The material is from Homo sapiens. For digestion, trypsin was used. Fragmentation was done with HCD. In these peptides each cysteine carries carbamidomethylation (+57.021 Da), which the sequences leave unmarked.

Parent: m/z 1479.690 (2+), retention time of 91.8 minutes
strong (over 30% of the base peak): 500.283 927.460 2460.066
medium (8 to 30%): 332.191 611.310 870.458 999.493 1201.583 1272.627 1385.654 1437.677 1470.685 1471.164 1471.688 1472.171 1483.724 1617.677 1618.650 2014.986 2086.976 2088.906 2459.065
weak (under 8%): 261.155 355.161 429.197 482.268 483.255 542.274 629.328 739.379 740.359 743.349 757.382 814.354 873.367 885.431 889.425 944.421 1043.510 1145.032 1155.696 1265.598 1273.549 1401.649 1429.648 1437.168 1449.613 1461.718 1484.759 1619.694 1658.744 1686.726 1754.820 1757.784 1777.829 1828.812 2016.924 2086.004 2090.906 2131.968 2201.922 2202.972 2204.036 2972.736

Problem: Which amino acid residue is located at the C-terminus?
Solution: Lysine [K].

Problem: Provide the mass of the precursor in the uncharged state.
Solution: 2957.365 Da, from (m/z − 1.00728) × 2.

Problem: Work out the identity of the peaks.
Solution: 261.155 is y2 +NK, 332.191 is y3 +A, 500.283 is y5 +PA, 629.328 is y6 +E, 757.382 is y7 +Q, 870.458 is y8 +I, 999.493 is y9 +E, 1201.583 is y11 +AM, 1272.627 is y12 +A, 1401.649 is y13 +E, 1658.744 is y15 +EQ, 2014.986 is y18 +PMK, 2086.004 is y19 +A, 1043.510 is y19^2, 1265.598 is y23^2, 429.197 is b4, 542.274 is b5 +I, 873.367 is b8 +ESD, 944.421 is b9 +A, 1429.648 is b13, 1686.726 is b15 +QE, 1757.784 is b16 +A, 1828.812 is b17 +A, 2088.906 is b19 +ME, 2459.065 is b22 +IQE, 483.255 is y5-NH3, 611.310 is y6-H2O, 739.379 is y7-H2O, 885.431 is y16-NH3^2, 740.359 is b7-H2O, 1470.685 is prec-H2O^2, 1471.164 is prec-NH3^2, 355.161 is internal QEP, 2460.066 is b22+i

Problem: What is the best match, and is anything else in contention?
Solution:
#1 GEIEIESDAPMKEQEAAMEIQEPAANK - confident, 99%